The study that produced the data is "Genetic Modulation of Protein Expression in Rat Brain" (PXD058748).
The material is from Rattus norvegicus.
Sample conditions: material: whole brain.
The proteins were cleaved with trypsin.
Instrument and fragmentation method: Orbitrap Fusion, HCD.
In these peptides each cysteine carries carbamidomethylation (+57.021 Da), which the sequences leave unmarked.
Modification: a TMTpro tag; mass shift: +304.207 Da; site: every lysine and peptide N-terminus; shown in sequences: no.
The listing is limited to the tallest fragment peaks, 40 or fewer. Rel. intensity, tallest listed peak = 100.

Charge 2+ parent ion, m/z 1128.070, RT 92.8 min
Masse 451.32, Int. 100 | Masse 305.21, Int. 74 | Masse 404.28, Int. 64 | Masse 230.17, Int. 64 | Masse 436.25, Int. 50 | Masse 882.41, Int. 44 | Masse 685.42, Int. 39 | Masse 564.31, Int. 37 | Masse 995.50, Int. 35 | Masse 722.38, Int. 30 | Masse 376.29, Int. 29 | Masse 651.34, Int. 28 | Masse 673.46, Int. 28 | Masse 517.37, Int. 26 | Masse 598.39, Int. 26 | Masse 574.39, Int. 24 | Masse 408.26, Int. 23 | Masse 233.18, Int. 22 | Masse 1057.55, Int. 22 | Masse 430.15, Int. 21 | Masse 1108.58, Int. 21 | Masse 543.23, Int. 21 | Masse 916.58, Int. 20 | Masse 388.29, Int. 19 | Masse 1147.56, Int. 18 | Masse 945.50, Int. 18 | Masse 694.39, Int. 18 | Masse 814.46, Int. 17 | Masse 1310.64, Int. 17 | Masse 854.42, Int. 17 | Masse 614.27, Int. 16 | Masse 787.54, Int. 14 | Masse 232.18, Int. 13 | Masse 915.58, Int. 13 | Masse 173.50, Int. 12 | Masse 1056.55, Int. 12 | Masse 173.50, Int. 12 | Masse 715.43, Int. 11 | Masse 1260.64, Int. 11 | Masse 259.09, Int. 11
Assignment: MQSACLLSDMESFK (very high)
Modified residues: only the fixed ones; Share of listed intensity explained: 57%; Bonds covered: 12 of 13; Precursor neutral mass: 2254.125 Da
Labelled peaks:
Masse 451.32, Int. 100 "y1" | Masse 305.21, Int. 74 "intact tag" | Masse 404.28, Int. 64 "unknown" | Masse 230.17, Int. 64 "unknown" | Masse 436.25, Int. 50 "b1" | Masse 882.41, Int. 44 "b5" | Masse 685.42, Int. 39 "y3" | Masse 564.31, Int. 37 "b2" | Masse 995.50, Int. 35 "b6" | Masse 722.38, Int. 30 "b4" | Masse 376.29, Int. 29 "unknown" | Masse 651.34, Int. 28 "b3" | Masse 673.46, Int. 28 "unknown" | Masse 517.37, Int. 26 "unknown" | Masse 598.39, Int. 26 "y2" | Masse 574.39, Int. 24 "unknown" | Masse 408.26, Int. 23 "a1" | Masse 233.18, Int. 22 "unknown" | Masse 1057.55, Int. 22 "unknown" | Masse 430.15, Int. 21 "unknown" | Masse 1108.58, Int. 21 "b7" | Masse 543.23, Int. 21 "unknown" | Masse 916.58, Int. 20 "unknown" | Masse 388.29, Int. 19 "unknown" | Masse 1147.56, Int. 18 "y7" | Masse 945.50, Int. 18 "y5" | Masse 694.39, Int. 18 "a4" | Masse 814.46, Int. 17 "y4" | Masse 1310.64, Int. 17 "b9" | Masse 854.42, Int. 17 "a5" | Masse 614.27, Int. 16 "unknown" | Masse 787.54, Int. 14 "unknown" | Masse 232.18, Int. 13 "unknown" | Masse 915.58, Int. 13 "unknown" | Masse 173.50, Int. 12 "unknown" | Masse 1056.55, Int. 12 "unknown" | Masse 173.50, Int. 12 "unknown" | Masse 715.43, Int. 11 "unknown" | Masse 1260.64, Int. 11 "y8" | Masse 259.09, Int. 11 "unknown"
Likely also present: VIGVLEPLAPEDYTK, charge 2, m/z 1126.66; its peaks: 517.37 = b2; 574.39 = b3; 673.46 = b4; 715.43 = y3; 915.58 = b6; 1056.55 = y6